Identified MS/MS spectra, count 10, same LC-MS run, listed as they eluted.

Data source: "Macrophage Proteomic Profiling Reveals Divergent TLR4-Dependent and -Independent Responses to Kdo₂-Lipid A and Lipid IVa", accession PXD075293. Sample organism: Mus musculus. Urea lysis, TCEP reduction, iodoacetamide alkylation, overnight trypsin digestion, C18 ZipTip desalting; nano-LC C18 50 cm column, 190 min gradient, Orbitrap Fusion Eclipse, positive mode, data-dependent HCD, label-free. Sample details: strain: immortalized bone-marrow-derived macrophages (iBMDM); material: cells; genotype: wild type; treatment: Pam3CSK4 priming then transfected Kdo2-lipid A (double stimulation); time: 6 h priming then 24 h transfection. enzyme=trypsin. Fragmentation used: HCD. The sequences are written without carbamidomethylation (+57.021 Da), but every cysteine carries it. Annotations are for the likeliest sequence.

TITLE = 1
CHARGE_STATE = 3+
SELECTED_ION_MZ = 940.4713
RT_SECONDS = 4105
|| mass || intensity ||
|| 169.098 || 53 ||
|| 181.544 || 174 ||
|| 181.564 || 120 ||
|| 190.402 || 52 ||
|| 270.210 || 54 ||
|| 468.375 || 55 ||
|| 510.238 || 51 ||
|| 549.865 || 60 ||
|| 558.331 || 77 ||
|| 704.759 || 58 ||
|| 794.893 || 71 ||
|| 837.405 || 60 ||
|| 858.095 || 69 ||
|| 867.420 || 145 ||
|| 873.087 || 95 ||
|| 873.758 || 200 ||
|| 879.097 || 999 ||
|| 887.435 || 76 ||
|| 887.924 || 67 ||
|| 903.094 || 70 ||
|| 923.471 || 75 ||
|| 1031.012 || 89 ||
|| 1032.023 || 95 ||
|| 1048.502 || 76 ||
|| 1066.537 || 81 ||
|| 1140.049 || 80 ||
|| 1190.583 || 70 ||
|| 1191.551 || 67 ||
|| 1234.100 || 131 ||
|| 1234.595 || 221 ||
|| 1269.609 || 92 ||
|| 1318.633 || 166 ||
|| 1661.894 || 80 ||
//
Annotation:
m/z 558.331: y5
m/z 1048.502: y9
m/z 923.471: y17++
m/z 1031.012: y19++ +SQ
m/z 1066.537: y20++ +A
m/z 1140.049: y21++ +M[+15.9949]
m/z 1190.583: y22++ +T
m/z 1234.100: y23++ +S
m/z 1269.609: y24++ +A
m/z 879.097: y25+++ +P
m/z 1234.595: y23++ iso1
Proposed sequence: LAPASTM[+15.9949]ASQRPVSSTGINFDNPSVQK
Probability correct: 0.90
Close rivals: none in contention
Modified residues: oxidation on M7
Calculated monoisotopic mass: 2818.3920 Da
Source protein: Nuclear receptor coactivator 5 (Ncoa5, Q91W39)
Observed mass: 2818.392 Da
Order not shown by the fragments: L1-A2, S9-Q10, R11-I18, N19-N22, P23-K27

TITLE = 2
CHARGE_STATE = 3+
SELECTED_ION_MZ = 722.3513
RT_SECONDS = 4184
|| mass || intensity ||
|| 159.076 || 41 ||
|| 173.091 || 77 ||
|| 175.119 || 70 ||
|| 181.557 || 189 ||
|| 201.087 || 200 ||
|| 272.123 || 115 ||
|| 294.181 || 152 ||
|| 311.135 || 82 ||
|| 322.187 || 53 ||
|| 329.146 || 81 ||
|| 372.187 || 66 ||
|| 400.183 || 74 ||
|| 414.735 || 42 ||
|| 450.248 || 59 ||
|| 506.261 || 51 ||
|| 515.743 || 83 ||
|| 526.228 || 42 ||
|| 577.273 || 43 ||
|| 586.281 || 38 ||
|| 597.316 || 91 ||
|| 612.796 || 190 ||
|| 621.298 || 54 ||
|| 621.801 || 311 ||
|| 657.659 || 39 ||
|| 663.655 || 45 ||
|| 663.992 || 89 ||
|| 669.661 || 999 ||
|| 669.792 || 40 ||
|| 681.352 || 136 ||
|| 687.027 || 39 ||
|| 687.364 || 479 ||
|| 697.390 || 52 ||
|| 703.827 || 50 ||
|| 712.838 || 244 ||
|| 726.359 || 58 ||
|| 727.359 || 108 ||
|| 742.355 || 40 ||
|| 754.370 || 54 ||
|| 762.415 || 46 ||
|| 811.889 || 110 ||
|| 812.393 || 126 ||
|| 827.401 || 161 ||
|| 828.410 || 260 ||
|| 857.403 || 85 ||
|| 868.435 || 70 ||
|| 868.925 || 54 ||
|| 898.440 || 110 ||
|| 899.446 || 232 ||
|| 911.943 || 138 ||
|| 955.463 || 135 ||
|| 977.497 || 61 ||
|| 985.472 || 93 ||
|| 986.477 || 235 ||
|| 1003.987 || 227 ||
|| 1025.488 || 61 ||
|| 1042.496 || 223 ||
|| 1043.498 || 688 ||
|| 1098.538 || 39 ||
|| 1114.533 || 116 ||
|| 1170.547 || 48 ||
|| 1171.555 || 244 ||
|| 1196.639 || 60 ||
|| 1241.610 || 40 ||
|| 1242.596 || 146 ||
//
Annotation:
m/z 294.181: y2 +FK
m/z 506.261: y4 +PD
m/z 977.497: y9
m/z 754.370: y14++
m/z 811.889: y15++ +D
m/z 868.435: y16++ +L
m/z 911.943: y17++ +S
m/z 955.463: y18++ +S
m/z 1003.987: y19++ +P
m/z 669.661: y19+++
m/z 159.076: b2 +SA
m/z 1170.547: b12-H2O
m/z 812.393: y15++ iso1
Proposed sequence: SAPSSLDSATRDPSTSVPDFK
Probability correct: 0.90
Close rivals: none in contention
Modified residues: none
Calculated monoisotopic mass: 2164.0284 Da
Source protein: Serine/threonine-protein phosphatase 6 regulatory subunit 1 (Ppp6r1, Q7TSI3)
Observed mass: 2164.032 Da
Order not shown by the fragments: S1-A2, S8-D12, P13-V17, P18-D19, F20-K21

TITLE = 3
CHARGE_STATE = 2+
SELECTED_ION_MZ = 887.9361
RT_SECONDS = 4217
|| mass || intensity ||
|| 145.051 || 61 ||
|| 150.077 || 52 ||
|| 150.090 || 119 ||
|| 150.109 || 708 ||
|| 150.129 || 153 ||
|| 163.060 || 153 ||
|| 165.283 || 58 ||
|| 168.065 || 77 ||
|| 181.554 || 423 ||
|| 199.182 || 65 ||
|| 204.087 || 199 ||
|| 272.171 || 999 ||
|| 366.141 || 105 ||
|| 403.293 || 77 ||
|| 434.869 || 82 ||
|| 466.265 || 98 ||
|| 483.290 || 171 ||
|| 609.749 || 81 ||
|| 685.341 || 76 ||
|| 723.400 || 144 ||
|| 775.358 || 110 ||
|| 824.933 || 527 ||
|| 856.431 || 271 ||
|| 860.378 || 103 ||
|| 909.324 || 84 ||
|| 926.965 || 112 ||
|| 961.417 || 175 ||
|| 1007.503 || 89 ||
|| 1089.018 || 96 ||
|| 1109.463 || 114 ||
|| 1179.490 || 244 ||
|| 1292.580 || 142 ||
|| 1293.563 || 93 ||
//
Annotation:
m/z 272.171: y2 +PR
m/z 860.378: y8
m/z 961.417: y9 +T
m/z 1179.490: y11 +AM[+15.9949]
m/z 1292.580: y12 +L
m/z 483.290: b4
m/z 466.265: b4-NH3
m/z 199.182: a2
Proposed sequence: LLQQLAM[+15.9949]TGTEEGDPR
Probability correct: 0.90
Close rivals: none in contention
Modified residues: oxidation on M7
Calculated monoisotopic mass: 1773.8567 Da
Source protein: GTPase-activating protein and VPS9 domain-containing protein 1 (Gapvd1, Q6PAR5)
Observed mass: 1773.858 Da
Order not shown by the fragments: L1-Q4, A6-M7, G9-D14, P15-R16

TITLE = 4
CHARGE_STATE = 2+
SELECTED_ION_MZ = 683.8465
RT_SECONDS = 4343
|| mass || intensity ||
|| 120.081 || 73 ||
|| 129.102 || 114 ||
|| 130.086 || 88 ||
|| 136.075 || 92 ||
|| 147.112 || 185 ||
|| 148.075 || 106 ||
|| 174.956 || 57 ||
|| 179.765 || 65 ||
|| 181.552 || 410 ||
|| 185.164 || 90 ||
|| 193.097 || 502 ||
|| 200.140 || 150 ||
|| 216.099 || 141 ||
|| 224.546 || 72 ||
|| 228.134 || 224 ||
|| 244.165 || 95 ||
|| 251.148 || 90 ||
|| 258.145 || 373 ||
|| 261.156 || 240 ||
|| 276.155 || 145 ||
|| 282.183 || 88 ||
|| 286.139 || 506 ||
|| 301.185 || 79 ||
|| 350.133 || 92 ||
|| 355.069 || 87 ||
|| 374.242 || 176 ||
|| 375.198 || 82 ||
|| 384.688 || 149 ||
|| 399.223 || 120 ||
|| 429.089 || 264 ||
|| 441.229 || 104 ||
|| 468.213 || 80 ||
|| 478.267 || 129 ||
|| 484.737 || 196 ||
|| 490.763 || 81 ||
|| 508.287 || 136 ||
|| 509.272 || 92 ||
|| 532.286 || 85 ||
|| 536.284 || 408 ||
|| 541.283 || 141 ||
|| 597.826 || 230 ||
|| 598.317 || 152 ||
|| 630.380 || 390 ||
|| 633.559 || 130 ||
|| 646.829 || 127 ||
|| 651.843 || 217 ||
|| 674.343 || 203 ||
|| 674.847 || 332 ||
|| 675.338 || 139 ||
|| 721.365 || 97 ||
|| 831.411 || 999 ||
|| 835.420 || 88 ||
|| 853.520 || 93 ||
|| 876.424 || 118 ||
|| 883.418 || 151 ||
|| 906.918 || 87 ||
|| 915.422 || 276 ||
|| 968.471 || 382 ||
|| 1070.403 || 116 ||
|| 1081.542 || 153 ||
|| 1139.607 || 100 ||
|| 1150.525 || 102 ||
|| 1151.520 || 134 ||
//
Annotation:
m/z 147.112: y1 +K
m/z 261.156: y2 +N
m/z 968.471: y8
m/z 484.737: y8++
m/z 1081.542: y9 +L
m/z 541.283: y9++
m/z 286.139: b3 +SPT
m/z 399.223: b4 +L
m/z 129.102: y1-H2O
m/z 130.086: y1-NH3
m/z 258.145: a3
m/z 674.847: parent-H2O++
m/z 675.338: parent-NH3++
m/z 136.075: imm Y
Proposed sequence: SPTLLSQDTYNK
Probability correct: 0.90
Close rivals: none in contention
Modified residues: none
Calculated monoisotopic mass: 1365.6776 Da
Source protein: Muscular LMNA-interacting protein (Mlip, Q5FW52)
Observed mass: 1365.678 Da
Order not shown by the fragments: S1-T3, L5-Y10

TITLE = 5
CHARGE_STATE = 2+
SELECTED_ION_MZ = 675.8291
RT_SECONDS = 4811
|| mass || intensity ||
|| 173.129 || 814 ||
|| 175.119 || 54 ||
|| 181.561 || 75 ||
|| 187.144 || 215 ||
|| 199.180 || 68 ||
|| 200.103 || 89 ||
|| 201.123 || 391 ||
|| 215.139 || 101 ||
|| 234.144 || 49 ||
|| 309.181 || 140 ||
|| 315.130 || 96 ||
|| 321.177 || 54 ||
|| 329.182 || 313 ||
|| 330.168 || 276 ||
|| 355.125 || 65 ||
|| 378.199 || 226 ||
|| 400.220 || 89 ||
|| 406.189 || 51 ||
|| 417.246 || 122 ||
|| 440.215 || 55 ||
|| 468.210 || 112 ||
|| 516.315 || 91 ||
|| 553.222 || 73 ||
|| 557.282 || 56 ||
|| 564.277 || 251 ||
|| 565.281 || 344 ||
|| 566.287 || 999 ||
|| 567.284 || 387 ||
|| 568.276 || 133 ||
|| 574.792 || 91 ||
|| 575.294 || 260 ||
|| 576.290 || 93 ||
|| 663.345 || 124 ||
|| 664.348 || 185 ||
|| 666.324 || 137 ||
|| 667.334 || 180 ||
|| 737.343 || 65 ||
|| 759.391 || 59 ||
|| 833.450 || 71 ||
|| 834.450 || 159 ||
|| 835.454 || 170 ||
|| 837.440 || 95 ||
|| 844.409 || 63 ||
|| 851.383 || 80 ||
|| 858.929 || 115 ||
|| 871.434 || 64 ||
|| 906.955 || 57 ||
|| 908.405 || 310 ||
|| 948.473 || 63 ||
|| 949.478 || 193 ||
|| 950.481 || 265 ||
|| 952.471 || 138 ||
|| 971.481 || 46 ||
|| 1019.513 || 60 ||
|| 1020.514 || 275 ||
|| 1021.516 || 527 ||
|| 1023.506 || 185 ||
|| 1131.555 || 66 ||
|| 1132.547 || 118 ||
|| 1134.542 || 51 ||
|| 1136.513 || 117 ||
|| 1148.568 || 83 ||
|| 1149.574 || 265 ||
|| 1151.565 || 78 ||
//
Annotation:
m/z 175.119: y1 +R
m/z 406.189: y3 +AC
m/z 553.222: y4 +M[+15.9949]
m/z 737.343: y6 +AL
m/z 851.383: y7 +N
m/z 908.405: y8 +G
m/z 1136.513: y10 +DI
m/z 215.139: b2 +TL
m/z 330.168: b3 +D
m/z 844.409: y8-CH4SO
m/z 667.334: b7-H2O
m/z 187.144: a2
Proposed sequence: TLDIGNALM[+15.9949]ACR
Probability correct: 0.90
Close rivals: none in contention
Modified residues: oxidation on M9
Calculated monoisotopic mass: 1349.6432 Da
Observed mass: 1349.644 Da
Order not shown by the fragments: T1-L2, A7-L8, A10-C11
Looks chimeric with: SIQADGLVWGSSK (2+), giving b2 201.123, y2 234.144, y3 321.177, b3 329.182, y4 378.199, b4 400.220, y5 564.277, y6 663.345, y8 833.450, y9 948.473, y10 1019.513

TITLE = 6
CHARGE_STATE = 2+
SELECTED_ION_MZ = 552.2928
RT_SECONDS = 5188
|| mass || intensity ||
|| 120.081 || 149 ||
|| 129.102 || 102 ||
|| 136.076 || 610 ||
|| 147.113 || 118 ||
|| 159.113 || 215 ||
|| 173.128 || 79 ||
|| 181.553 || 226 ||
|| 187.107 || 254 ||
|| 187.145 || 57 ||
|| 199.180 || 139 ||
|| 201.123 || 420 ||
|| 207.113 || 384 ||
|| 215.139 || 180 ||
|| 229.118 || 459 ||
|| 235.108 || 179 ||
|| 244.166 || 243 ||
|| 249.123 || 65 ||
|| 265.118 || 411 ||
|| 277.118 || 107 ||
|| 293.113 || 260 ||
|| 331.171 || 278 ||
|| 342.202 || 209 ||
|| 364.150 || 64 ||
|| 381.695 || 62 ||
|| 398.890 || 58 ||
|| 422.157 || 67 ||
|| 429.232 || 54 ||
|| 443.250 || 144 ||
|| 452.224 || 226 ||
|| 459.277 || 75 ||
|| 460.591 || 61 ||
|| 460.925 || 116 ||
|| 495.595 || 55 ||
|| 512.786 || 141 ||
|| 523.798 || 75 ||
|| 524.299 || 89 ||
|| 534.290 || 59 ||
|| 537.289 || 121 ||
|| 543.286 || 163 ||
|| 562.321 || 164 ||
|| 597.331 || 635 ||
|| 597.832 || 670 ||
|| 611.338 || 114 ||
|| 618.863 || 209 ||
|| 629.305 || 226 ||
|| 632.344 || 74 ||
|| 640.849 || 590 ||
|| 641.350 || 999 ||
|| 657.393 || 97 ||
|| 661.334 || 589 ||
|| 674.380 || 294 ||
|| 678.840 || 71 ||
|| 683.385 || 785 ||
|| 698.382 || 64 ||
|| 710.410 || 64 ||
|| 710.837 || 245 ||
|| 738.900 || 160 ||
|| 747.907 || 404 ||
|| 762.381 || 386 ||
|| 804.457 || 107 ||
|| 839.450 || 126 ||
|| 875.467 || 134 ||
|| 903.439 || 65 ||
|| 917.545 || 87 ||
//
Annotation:
m/z 661.334: y5
m/z 331.171: y5++
m/z 762.381: y6 +T
m/z 381.695: y6++
m/z 875.467: y7 +L
m/z 229.118: b2 +DL
m/z 342.202: b3 +L
m/z 443.250: b4 +T
m/z 597.331: y5-CH4SO
m/z 698.382: y6-CH4SO
m/z 429.232: y7-H2O++
m/z 201.123: a2
m/z 543.286: parent-H2O++
Proposed sequence: DLLTPLM[+15.9949]ER
Probability correct: 0.90
Close rivals: none in contention
Modified residues: oxidation on M7
Calculated monoisotopic mass: 1102.5692 Da
Source protein: Exportin-T (Xpot, Q9CRT8)
Observed mass: 1102.571 Da
Order not shown by the fragments: D1-L2, P5-R9

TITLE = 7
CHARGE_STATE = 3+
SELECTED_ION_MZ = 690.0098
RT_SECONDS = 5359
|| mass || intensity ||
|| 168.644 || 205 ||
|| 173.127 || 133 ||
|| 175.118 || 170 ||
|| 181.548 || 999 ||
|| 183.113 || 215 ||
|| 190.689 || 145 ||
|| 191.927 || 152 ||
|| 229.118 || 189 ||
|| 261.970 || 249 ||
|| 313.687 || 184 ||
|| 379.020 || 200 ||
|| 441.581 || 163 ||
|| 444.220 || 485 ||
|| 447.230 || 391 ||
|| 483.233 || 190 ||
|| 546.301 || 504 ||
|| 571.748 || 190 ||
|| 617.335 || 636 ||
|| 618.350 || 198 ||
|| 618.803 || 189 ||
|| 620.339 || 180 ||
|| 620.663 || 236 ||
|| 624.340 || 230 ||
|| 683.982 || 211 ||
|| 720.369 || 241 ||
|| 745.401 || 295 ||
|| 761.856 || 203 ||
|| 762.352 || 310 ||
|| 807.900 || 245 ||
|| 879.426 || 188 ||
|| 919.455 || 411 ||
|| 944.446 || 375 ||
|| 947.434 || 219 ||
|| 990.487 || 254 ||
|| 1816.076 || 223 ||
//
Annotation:
m/z 175.118: y1 +R
m/z 447.230: y4 +SNA
m/z 546.301: y5 +V
m/z 617.335: y6 +A
m/z 745.401: y7 +Q
m/z 919.455: y9 +SS
m/z 990.487: y10 +A
m/z 947.434: b9-H2O
Proposed sequence: LGNDFM[+15.9949]GITLASSQAVSNAR
Probability correct: 0.90
Close rivals: none in contention
Modified residues: oxidation on M6
Calculated monoisotopic mass: 2067.0055 Da
Source protein: Glyoxalase domain-containing protein 4 (Glod4, Q9CPV4)
Observed mass: 2067.008 Da
Order not shown by the fragments: L1-L10, S17-A19

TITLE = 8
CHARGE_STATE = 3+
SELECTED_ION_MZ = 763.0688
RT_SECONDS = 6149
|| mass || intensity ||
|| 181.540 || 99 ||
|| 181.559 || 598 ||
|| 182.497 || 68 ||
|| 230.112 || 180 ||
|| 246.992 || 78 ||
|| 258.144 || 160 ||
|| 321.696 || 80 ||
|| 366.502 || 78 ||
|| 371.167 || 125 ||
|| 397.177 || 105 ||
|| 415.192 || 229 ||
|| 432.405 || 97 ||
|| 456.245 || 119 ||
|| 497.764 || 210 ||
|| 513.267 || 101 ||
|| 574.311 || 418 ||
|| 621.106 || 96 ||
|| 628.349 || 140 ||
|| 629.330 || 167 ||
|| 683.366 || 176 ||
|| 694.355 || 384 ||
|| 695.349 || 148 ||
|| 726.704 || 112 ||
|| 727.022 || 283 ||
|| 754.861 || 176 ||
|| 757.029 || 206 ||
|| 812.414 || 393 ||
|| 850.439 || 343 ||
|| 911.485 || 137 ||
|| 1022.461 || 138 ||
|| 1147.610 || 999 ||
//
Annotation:
m/z 694.355: y6
m/z 850.439: y8 +GV
m/z 1147.610: y11 +PSL
m/z 574.311: y11++
m/z 513.267: b5
m/z 683.366: b7 +VA
m/z 812.414: b8 +E
m/z 911.485: b9 +V
m/z 629.330: y12-H2O++
m/z 397.177: b4-NH3
m/z 230.112: internal TQ
m/z 258.144: internal SLG
Proposed sequence: QADVVVAEVTQPSLGVGYELGR
Probability correct: 0.90
Close rivals: none in contention
Modified residues: none
Calculated monoisotopic mass: 2286.1856 Da
Source protein: 5-hydroxymethyl-dUMP N-hydrolase (Dnph1, Q80VJ3)
Observed mass: 2286.185 Da
Order not shown by the fragments: Q1-V5, V6-A7, T10-Q11, P12-L14, G15-V16, G17-R22

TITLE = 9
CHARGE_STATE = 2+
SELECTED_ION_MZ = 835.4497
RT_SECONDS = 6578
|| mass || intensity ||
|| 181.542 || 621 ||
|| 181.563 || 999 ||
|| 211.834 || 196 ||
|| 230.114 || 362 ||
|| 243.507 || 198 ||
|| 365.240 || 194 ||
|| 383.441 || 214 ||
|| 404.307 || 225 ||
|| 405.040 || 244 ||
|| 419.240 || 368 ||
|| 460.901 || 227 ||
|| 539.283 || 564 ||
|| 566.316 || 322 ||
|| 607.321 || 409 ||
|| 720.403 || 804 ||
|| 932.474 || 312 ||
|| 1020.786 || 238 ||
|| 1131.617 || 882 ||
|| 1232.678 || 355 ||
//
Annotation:
m/z 419.240: y3 +PFR
m/z 607.321: y5 +ST
m/z 720.403: y6 +L
m/z 1131.617: y10
m/z 566.316: y10++
m/z 1232.678: y11 +T
m/z 539.283: b5
m/z 932.474: b9-H2O
m/z 230.114: internal QT
Proposed sequence: [-17.0265]-QVVQTPNTVLSTPFR
Probability correct: 0.90
Close rivals: none in contention
Modified residues: cyclisation to pyroglutamate on the N-terminus
Calculated monoisotopic mass: 1668.8835 Da
Observed mass: 1668.885 Da
Order not shown by the fragments: Q1-Q4, P6-V9, S11-T12, P13-R15

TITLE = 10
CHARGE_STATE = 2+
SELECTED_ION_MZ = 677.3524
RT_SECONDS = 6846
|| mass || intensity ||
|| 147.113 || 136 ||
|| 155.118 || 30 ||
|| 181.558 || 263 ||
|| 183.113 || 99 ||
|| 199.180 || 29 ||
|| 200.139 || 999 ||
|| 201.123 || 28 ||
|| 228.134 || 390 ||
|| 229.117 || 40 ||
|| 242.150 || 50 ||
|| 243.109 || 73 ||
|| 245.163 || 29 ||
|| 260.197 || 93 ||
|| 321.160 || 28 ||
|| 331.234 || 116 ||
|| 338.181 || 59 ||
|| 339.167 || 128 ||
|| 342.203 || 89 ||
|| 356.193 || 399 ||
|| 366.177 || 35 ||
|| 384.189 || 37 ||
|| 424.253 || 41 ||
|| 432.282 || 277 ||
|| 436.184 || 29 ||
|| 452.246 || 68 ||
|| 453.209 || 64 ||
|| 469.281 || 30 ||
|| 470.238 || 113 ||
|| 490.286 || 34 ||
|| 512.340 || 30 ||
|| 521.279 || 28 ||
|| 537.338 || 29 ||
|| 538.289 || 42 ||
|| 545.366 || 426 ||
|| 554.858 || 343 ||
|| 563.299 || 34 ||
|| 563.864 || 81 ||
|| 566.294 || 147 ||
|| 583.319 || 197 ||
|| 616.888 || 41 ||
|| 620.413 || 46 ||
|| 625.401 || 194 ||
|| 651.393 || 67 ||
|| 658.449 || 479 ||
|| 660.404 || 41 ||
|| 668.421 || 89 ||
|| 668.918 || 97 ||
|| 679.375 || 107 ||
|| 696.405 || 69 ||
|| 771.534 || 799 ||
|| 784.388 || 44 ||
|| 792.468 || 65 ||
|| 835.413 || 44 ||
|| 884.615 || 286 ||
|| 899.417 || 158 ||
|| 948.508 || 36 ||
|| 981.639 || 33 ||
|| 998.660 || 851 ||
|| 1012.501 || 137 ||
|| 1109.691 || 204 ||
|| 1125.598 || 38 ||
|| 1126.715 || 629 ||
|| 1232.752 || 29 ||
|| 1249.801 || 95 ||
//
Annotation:
m/z 147.113: y1 +K
m/z 260.197: y2 +I
m/z 490.286: y4 +TE
m/z 784.388: y6 +M[+15.9949]F
m/z 899.417: y7 +D
m/z 1012.501: y8 +L
m/z 1125.598: y9 +I
m/z 563.299: y9++
m/z 229.117: b2 +LD
m/z 342.203: b3 +I
m/z 384.189: y6-NH3++
m/z 835.413: y7-CH4SO
m/z 948.508: y8-CH4SO
m/z 201.123: a2
Proposed sequence: LDILDM[+15.9949]FTEIK
Probability correct: 0.90
Close rivals: none in contention
Modified residues: oxidation on M6
Calculated monoisotopic mass: 1352.6898 Da
Source protein: Adenylosuccinate synthetase isozyme 2 (Adss2, P46664)
Observed mass: 1352.690 Da
Order not shown by the fragments: L1-D2, M6-F7, T8-E9
Looks chimeric with: NLQNLLILTAIK (2+), giving b2 228.134, y3 331.234, b3 356.193, y4 432.282, b4 470.238, y5 545.366, b5 583.319, y6 658.449, b6 696.405, y7 771.534, y8 884.615, y9 998.660, y10 1126.715